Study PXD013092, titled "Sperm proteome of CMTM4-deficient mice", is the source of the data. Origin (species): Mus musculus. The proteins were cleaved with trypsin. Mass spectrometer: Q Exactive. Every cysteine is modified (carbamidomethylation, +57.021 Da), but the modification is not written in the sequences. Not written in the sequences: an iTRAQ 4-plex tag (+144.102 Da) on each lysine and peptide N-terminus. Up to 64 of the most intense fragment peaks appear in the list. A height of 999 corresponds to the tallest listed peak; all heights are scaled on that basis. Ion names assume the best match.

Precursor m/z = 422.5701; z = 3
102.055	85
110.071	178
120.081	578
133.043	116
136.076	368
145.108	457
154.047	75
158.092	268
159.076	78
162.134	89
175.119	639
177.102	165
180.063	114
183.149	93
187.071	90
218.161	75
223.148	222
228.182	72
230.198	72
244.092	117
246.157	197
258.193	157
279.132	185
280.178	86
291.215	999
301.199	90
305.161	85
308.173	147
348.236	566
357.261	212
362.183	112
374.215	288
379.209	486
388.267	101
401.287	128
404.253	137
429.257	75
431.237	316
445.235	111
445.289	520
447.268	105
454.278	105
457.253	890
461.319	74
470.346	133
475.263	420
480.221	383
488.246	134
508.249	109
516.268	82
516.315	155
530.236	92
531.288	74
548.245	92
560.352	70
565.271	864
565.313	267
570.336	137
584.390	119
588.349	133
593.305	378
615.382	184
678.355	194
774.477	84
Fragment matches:
175.119	y1 +R
379.209	y3 +GF
508.249	y4 +E
565.271	y5 +G
678.355	y6 +L
246.157	b1 +T
374.215	b3 +AG
475.263	b4 +T
588.349	b5 +L
158.092	y1-17
305.161	y2-17
362.183	y3-17
548.245	y5-17
457.253	b4-18
570.336	b5-18
218.161	a1
447.268	a4
560.352	a5
244.092	internal GEG
102.055	imm. E
120.081	imm. F
145.108	cleaved tag
Sequence: TAGTLLGEGFR
Confidence in the match: 0.99
Modifications: only the fixed ones | Molecular formula: C53[13C]3H92N15[15N]O17 | Monoisotopic mass: 1264.6897 Da | Bonds covered: 8 of 10 | Protein: ATPase family AAA domain-containing protein 3A (Atad3a, Q925I1) | Residues: 227-237 | Protein's organism: Mus musculus | Order taken from the database: A2-G3, G9-F10